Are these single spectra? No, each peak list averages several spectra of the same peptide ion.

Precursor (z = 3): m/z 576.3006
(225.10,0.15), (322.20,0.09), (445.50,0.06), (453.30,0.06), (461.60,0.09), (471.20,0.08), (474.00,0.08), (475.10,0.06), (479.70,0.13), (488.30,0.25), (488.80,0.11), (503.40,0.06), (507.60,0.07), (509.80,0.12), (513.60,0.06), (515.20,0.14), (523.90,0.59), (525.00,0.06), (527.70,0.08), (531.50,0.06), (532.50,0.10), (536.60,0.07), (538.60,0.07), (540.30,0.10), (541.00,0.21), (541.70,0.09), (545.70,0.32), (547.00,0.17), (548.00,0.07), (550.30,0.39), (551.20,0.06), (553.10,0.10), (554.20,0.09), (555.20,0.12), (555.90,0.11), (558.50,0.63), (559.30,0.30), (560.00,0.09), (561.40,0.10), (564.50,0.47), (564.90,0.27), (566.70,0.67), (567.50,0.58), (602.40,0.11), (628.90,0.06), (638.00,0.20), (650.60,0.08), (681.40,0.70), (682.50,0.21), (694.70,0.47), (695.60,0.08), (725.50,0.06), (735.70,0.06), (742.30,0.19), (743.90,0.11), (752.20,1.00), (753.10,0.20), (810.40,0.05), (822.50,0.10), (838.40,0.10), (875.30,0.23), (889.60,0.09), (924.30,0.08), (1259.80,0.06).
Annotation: 752.20 (y7), 681.40 (y6), 566.70 (y10(2+)), 523.90 (b10(2+)), 694.70 (y13(2+)), 488.30 (b9(2+)), 682.50 (y6+i), 638.00 (y12(2+)), 753.10 (y7+i), 742.30 (b14(2+)), 225.10 (b2), 509.80 (y9(2+)), 602.40 (y11(2+)), 838.40 (b8), 889.60 (y8), 471.20 (y4), 527.70 (b15(3+)), 445.50 (y8(2+))
Assignment: SHDLAANEHAPILNPK, probability 99%
Modifications: none; Formula: C75H119N23O24; Calculated monoisotopic mass: 1725.8798 Da; Share of listed intensity explained: 44%; Backbone bonds with an ion: 12 of 15; Organism: Schizosaccharomyces pombe; Order not fixed by the main ion series: S1-H2, P11-I12, L13-N14

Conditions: The sample was obtained from Schizosaccharomyces pombe. Fragmentation by CID. Fragment tolerance: 0.5 m/z.